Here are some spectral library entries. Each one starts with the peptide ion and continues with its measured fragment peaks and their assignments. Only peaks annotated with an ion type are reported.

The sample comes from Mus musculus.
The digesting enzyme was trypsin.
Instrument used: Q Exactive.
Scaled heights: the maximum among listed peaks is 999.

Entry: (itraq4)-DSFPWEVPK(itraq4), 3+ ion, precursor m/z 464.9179
102.06 80 imm. E
120.08 144 imm. F
145.11 118 cleaved tag
159.09 148 imm. W
194.64 150 y(2) 2+
256.14 34 internal PW-CO
260.14 105 b(1)
274.19 32 y(1)-NH3
284.14 88 internal PW
291.21 516 y(1)
329.16 30 b(2)-H2O
347.17 103 b(2)
370.26 26 y(2)-H2O
388.27 999 y(2)
413.18 85 internal PWE
476.23 133 b(3)-H2O
487.34 56 y(3)
494.24 619 b(3)
591.29 71 b(4)
598.37 22 y(4)-H2O
749.37 79 a(5)
777.36 103 b(5)
878.41 21 a(6)
906.41 52 b(6)
Probability correct: 0.99

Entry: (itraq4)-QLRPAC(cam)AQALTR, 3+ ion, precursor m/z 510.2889
101.07 157 imm. Q
112.09 118 imm. R-NH3
133.04 182 imm. C(cam)
145.11 833 cleaved tag
158.09 250 y(1)-NH3
175.12 999 y(1)
259.14 214 y(2)-NH3
273.17 193 b(1)
276.17 126 y(2)
311.69 120 b(4)-NH3 2+
389.25 129 y(3)
435.74 192 b(6) 2+
460.29 427 y(4)
471.26 176 b(7) 2+
504.61 244 precursor-NH3 3+
525.33 519 b(3)-NH3
535.29 948 b(8) 2+
570.81 417 b(9) 2+
572.31 117 y(10) 2+
588.35 332 y(5)
628.85 405 y(11) 2+
659.38 388 y(6)
819.41 280 y(7)
913.51 110 a(7)
941.51 122 b(7)
987.50 599 y(9)
Probability correct: 0.99

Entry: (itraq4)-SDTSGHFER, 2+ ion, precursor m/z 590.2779
110.07 398 imm. H
112.09 63 imm. R-NH3
120.08 124 imm. F
145.11 268 cleaved tag
158.09 113 y(1)-NH3
175.12 859 y(1)
195.09 72 internal GH
204.15 165 a(1)
232.14 181 b(1)
249.12 56 internal FE-CO
277.12 87 internal FE
282.12 86 internal SGH
285.13 112 internal HF
304.16 115 y(2)
347.17 478 b(2)
365.17 339 b(6) 2+
383.17 71 internal TSGH
430.21 109 b(3)-H2O
434.20 99 y(3)-NH3
438.70 60 b(7) 2+
448.21 79 b(3)
451.23 149 y(3)
503.22 70 b(8) 2+
517.24 66 b(4)-H2O
535.25 81 b(4)
571.26 76 y(4)-NH3
574.26 177 b(5)-H2O
581.27 145 precursor-H2O 2+
588.29 129 y(4)
592.27 368 b(5)
645.31 220 y(5)
701.33 242 a(6)
729.33 232 b(6)
815.38 67 y(7)-H2O
816.37 84 y(7)-NH3
833.39 999 y(7)
848.40 60 a(7)
876.40 63 b(7)
931.39 89 y(8)-NH3
948.42 449 y(8)
1005.44 102 b(8)
Probability correct: 0.99

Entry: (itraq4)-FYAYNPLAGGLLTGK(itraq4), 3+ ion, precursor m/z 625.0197
120.08 34 imm. F
136.08 123 imm. Y
145.11 58 cleaved tag
183.15 104 internal PL-CO
186.09 16 internal AGG
211.14 39 internal PL
215.14 21 internal LT
228.13 33 internal GGL
278.11 56 internal YN
282.18 21 internal PLA
291.21 167 y(1)
292.18 55 b(1)
299.17 24 internal LAGG
348.24 370 y(2)
431.27 28 y(3)-H2O
449.28 474 y(3)
455.24 81 b(2)
498.28 30 a(3)
526.28 427 b(3)
544.36 33 y(4)-H2O
562.37 255 y(4)
661.35 66 a(4)
675.45 41 y(5)
689.34 286 b(4)
732.47 73 y(6)
771.48 27 y(7)-H2O
775.39 76 a(5)
789.50 195 y(7)
803.39 999 b(5)
842.52 27 y(8)-H2O
860.53 219 y(8)
900.44 25 b(6)
1013.52 22 b(7)
1198.60 22 b(10)
Probability correct: 0.99